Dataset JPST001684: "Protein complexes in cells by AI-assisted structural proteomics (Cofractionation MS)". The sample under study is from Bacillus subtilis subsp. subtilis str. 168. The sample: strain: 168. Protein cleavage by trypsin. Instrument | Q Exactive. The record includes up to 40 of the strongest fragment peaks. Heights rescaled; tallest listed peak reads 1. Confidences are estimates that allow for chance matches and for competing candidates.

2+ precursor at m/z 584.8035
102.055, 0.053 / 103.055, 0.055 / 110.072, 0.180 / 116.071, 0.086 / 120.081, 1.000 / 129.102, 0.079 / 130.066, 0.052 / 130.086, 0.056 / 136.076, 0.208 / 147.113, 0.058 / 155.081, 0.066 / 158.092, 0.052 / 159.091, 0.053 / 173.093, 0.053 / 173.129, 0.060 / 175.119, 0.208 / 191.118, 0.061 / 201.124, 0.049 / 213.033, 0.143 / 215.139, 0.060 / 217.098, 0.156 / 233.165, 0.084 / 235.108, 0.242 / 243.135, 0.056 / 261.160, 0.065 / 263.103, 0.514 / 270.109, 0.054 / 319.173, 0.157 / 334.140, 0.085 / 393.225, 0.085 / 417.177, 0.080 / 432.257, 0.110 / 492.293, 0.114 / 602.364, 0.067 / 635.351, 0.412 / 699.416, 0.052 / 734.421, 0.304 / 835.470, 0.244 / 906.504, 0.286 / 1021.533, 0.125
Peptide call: FDATVE(me)VAFR [90%]
Molecular formula: C54H81N13O16
Mass error: +0.0 ppm
Cleavages seen: 8 of 9
Organism: Bacillus subtilis
Residues whose order the peaks leave open: A8-F9
Marked peaks:
- F immonium, 120.081
- internal-AT-H2O, 155.081
- y1-NH3, 158.092
- internal-AT, 173.093
- internal-TV-CO, 173.129
- y1, 175.119
- internal-TV, 201.124
- internal-VE(me)-CO, 215.139
- a2, 235.108
- internal-VE(me), 243.135
- b2, 263.103
- b3, 334.140
- y3, 393.225
- b4-H2O, 417.177
- y4, 492.293
- y5, 635.351
- y6, 734.421
- y7, 835.470
- y8, 906.504
- y9, 1021.533